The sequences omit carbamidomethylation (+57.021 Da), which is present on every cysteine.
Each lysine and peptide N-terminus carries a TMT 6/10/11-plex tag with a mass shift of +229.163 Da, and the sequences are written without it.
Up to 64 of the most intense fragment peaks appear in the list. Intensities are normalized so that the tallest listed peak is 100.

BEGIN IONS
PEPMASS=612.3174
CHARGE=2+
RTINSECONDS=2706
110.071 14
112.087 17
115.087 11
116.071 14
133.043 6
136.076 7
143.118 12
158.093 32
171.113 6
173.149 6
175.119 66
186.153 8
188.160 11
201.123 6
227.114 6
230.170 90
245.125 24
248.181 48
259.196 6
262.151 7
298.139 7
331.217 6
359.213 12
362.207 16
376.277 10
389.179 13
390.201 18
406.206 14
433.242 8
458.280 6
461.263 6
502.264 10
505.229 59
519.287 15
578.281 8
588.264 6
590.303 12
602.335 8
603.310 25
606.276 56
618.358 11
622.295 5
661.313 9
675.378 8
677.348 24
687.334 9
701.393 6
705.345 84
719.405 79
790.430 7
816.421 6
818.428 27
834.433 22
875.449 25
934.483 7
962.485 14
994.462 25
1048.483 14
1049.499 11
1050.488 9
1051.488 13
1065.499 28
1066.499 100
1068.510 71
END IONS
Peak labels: tag ion = 230.170, b4 = 705.345, y7 = 719.405, y1 = 175.119, b2 = 505.229, b3 = 606.276, y1-NH3 = 158.093, b5 = 818.428, b6 = 875.449, parent-H2O^2 = 603.310, y2-NH3 = 245.125, a4 = 677.348, y8 = 834.433, b1 = 390.201, immonium R-NH3 = 112.087, a1 = 362.207, y5 = 519.287, y4 = 406.206, b7 = 962.485, y4-NH3 = 389.179, int LG-CO = 143.118, y6 = 618.358, y5-NH3 = 502.264, b4-H2O = 687.334, a3 = 578.281, a5 = 790.430, y2 = 262.151, a7 = 934.483, int LG = 171.113, b3-H2O = 588.264, immonium C(cam) = 133.043, int TV = 201.123, y7-H2O = 701.393, y8-H2O = 816.421
Peptide: CDTVLGSSR - confident, 99%
Modifications: only the fixed ones
Calculated mass: 1222.6179 Da
Bond coverage: 8 of 8
Neutral mass: 1222.620 Da
Residues whose order the peaks leave open: none

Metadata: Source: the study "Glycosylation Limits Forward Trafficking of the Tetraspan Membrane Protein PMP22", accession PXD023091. The sample derives from Homo sapiens. Digestion protease: trypsin. Method used for fragmentation: HCD.